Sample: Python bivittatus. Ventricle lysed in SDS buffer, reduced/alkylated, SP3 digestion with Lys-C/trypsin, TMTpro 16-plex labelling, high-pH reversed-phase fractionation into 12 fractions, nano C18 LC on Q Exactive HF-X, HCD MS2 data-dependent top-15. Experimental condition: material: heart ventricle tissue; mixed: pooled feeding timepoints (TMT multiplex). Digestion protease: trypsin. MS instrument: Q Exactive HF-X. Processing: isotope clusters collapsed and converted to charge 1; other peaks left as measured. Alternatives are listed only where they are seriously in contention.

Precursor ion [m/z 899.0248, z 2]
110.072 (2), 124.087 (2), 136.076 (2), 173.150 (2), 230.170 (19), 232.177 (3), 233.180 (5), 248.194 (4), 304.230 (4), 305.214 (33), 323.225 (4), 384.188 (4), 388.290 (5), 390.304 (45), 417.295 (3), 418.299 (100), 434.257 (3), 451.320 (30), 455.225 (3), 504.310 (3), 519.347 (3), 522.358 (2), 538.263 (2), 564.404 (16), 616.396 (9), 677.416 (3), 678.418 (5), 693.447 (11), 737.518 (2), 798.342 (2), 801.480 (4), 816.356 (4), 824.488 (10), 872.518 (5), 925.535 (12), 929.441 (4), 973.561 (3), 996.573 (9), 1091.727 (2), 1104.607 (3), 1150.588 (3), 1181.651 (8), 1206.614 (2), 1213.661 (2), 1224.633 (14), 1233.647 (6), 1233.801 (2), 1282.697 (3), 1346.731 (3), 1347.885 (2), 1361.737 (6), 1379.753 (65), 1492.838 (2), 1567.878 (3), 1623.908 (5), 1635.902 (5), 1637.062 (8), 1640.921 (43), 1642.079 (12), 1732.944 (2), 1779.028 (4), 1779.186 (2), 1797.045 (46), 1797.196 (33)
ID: [+304.2071]-IPTGQATMELK[+304.2071]
Posterior probability: 0.99
Also possible: n/a
Molecular formula: C67[13C]14H139N15[15N]4O23S
Calculated mass: 1796.0363 Da
Precursor error: -0.7 ppm
Share of listed intensity explained: 65%
Cleavages seen: 9 of 10
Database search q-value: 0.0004
Species: Python bivittatus
Order taken from the database: G4-Q5
Marked peaks:
418.299 → b1
1379.753 → y10
1797.045 → precursor
390.304 → a1
305.214 → intact tag
451.320 → y1
564.404 → y2
925.535 → y5
693.447 → y3
824.488 → y4
996.573 → y6
616.396 → b3
1181.651 → y8
1361.737 → y10-H2O
1233.647 → b9
872.518 → b6
384.188 → internal-PTGQ
801.480 → b5
973.561 → b7
1346.731 → b10
455.225 → internal-PTGQA
1282.697 → y9
1104.607 → b8